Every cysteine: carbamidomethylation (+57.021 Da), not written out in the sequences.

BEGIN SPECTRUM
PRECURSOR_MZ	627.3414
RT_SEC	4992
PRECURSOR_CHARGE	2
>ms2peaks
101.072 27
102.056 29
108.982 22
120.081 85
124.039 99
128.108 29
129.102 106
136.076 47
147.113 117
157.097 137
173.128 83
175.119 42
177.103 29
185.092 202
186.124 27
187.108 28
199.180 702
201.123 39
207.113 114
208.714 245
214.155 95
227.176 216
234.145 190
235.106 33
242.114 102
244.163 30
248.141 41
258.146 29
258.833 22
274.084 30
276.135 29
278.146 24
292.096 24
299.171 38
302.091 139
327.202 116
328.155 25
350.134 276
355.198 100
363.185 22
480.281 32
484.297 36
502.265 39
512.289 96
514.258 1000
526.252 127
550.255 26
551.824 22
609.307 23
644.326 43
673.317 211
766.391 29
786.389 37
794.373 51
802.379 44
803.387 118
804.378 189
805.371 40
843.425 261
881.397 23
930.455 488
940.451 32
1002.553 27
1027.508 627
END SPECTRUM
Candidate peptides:
1. LIPSGIFYESK, near certain, 99%
Calculated monoisotopic mass: 1252.6703 Da
Precursor mass error: -1.7 ppm
Explained intensity: 66%
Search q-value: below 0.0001
Source protein: Adenylosuccinate synthetase (purA, A0A3Q8CWR7)
Residues: 54-64
Peak identities:
y1 147.11
y2 234.15
y3 363.19
y4 526.25
y5 673.32
y7 843.43
y8 930.46
y9 1027.51
y9++ 514.26
b2 227.18
y1-H2O 129.10
y5-H2O++ 328.16
a2 199.18
int PS-CO 157.10
int PS 185.09
int PSG 242.11
int SGI 258.15
int IPSG 355.20
int PSGIF 502.27
imm. E 102.06
imm. F 120.08
imm. Y 136.08

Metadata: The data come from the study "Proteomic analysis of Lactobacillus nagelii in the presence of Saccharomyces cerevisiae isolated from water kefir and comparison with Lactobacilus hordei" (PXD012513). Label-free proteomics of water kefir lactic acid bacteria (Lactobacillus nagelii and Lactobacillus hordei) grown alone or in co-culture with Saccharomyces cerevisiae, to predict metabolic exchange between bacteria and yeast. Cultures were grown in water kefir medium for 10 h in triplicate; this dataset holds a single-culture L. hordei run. Sample conditions: organism: Liquorilactobacillus hordei; strain: TMW 1.1822; material: whole culture cells; treatment: none (single culture); time: 10 hour; medium: water kefir medium. Digestion was done with trypsin. Recorded with HCD fragmentation (instrument: Q Exactive HF).